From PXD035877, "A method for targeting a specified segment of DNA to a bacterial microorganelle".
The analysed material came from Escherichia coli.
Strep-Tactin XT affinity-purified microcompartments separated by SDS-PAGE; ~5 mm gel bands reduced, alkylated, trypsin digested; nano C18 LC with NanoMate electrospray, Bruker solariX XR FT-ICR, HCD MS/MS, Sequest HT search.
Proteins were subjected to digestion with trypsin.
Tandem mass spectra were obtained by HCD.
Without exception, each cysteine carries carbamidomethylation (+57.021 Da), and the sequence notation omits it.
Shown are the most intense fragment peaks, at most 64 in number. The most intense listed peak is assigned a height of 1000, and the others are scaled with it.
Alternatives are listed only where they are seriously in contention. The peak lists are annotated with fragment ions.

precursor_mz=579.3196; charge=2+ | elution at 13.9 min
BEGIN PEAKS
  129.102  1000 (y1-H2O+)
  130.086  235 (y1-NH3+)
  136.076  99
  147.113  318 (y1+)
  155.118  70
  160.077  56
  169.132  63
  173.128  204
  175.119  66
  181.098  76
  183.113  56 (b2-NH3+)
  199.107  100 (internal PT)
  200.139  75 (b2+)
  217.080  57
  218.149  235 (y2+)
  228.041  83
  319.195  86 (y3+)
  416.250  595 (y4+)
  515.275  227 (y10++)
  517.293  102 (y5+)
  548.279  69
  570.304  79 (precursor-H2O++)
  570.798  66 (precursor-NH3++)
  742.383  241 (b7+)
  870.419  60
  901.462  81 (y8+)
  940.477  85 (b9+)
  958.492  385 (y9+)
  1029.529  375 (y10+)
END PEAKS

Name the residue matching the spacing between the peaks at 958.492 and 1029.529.
A difference of 71.037 is observed; it matches alanine (A), residue mass 71.037.

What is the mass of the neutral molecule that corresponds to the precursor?
First m/z − 1.00728, then × 2: 1156.625 Da.

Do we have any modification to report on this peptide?
None to report.

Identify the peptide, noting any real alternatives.
KAGPTWTPTAK
Confidence in the match: confident
Not ruled out: n/a

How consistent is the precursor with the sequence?
Compared with the calculated m/z (579.3193), the error amounts to +0.5 ppm.

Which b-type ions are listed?
b2, b7 and b9.

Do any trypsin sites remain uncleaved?
1, located after K1.

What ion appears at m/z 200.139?
The ion b2+ accounts for m/z 200.139: the first 2 residues (KA), charge 1+.